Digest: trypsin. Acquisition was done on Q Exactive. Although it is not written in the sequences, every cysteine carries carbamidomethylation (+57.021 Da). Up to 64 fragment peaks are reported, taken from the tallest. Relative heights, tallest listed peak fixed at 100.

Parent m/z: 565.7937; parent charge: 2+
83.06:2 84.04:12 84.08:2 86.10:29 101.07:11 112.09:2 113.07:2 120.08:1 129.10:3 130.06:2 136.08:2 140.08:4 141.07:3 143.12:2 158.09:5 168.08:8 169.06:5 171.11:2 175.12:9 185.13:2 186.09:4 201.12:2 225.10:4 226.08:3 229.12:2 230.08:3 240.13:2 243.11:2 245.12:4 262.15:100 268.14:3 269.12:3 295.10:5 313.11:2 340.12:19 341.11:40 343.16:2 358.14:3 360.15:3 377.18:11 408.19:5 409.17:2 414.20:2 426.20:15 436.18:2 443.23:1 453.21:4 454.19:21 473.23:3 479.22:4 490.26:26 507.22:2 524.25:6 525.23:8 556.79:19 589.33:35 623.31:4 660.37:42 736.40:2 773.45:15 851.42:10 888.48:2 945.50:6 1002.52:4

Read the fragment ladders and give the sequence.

The neutral mass calculated from the precursor m/z 565.7937 and charge 2+ is 1129.573 Da.

y series, read from the C-terminus, starting from water plus a proton (19.018):
y1 175.12: +156.10 = R
y2 262.15: +87.03 = S
y3 377.18: +115.03 = D
y4 490.26: +113.08 = L/I
y5 589.33: +99.07 = V
y6 660.37: +71.04 = A
y7 773.45: +113.08 = L/I
y8 888.48: +115.03 = D
y9 945.50: +57.02 = G
y10 1002.52: +57.02 = G
Going from the last y ion to the whole peptide (MH+): 128.06 = Q

Series: b; read from: N-terminus; start: a proton (1.007):
b2 186.09: +185.08 = a gap that may be A + N, or G + Q (this step gives no order)
b3 243.11: +57.02 = G
b4 358.14: +115.03 = D

QGGDLAVIDSR matches; calculated mass 1129.573 Da. The masses do not tell L from I, so that choice is not read from the ladders.

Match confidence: 99%
Explained peaks: y1 175.12; y2 262.15; y3 377.18; y4 490.26; y5 589.33; y6 660.37; y7 773.45; y8 888.48; y9 945.50; y10 1002.52; b2 186.09; b3 243.11; b4 358.14; y2-NH3 245.12; y3-NH3 360.15; y4-NH3 473.23; b2-H2O 168.08; b2-NH3 169.06; b3-H2O 225.10; b3-NH3 226.08; b4-H2O 340.12; b4-NH3 341.11; b5-H2O 453.21; b5-NH3 454.19; b6-H2O 524.25; b6-NH3 525.23; b7-H2O 623.31; b8-H2O 736.40; b9-H2O 851.42; a1 101.07; a2 158.09; prec-H2O++ 556.79; int. AV-CO 143.12; int. AV 171.11; int. LA 185.13; int. DL-CO 201.12; int. DL 229.12; int. GGD 230.08; int. GGDL 343.16; Q-NH3 immonium 84.04; L/I immonium 86.10; R-NH3 immonium 112.09